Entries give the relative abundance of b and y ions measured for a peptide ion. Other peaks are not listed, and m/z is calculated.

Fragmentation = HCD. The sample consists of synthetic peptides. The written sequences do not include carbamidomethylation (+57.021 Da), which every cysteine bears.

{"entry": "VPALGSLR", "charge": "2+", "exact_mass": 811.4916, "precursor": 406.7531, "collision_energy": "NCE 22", "peakList": {"197.128": [6, "b2+"], "268.166": [4, "b3+"], "357.219": [100, "y7++"], "381.250": [2, "b4+"], "432.257": [11, "y4+"], "545.341": [10, "y5+"], "616.378": [21, "y6+"], "713.430": [8, "y7+"]}}

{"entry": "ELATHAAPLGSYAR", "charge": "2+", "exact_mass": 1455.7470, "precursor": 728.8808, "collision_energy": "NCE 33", "peakList": {"175.119": [11, "y1+"], "243.134": [14, "b2+"], "246.156": [2, "y2+"], "314.171": [6, "b3+"], "409.219": [2, "y3+"], "415.219": [3, "b4+"], "496.251": [2, "y4+"], "521.775": [39, "y10++"], "552.278": [14, "b5+"], "553.273": [10, "y5+"], "572.299": [16, "y11++"], "606.306": [3, "b12++"], "607.817": [12, "y12++"], "623.315": [25, "b6+"], "664.359": [6, "y13++"], "666.357": [6, "y6+"], "694.352": [17, "b7+"], "763.410": [100, "y7+"], "834.447": [75, "y8+"], "905.484": [85, "y9+"], "1042.543": [26, "y10+"], "1143.591": [10, "y11+"], "1214.628": [6, "y12+"]}}

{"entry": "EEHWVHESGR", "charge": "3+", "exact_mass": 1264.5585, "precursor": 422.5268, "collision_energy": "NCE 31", "peakList": {"175.119": [22, "y1+"], "232.140": [7, "y2+"], "259.092": [3, "b2+"], "293.141": [65, "y5++"], "319.172": [62, "y3+"], "342.675": [20, "y6++"], "396.151": [10, "b3+"], "409.683": [6, "b6++"], "435.714": [36, "y7++"], "448.215": [100, "y4+"], "504.244": [32, "y8++"], "568.765": [4, "y9++"], "582.231": [5, "b4+"], "585.274": [40, "y5+"], "681.299": [5, "b5+"], "684.342": [25, "y6+"], "870.422": [10, "y7+"]}}

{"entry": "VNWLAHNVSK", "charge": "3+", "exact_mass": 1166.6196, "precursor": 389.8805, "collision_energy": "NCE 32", "peakList": {"147.113": [62, "y1+"], "214.119": [35, "b2+"], "234.145": [68, "y2+"], "328.180": [25, "y6++"], "333.213": [10, "y3+"], "384.722": [16, "y7++"], "400.198": [3, "b3+"], "447.256": [60, "y4+"], "477.761": [5, "y8++"], "534.783": [3, "y9++"], "584.319": [49, "b5+"], "655.352": [100, "y6+"], "721.378": [3, "b6+"], "768.436": [63, "y7+"], "954.516": [2, "y8+"]}}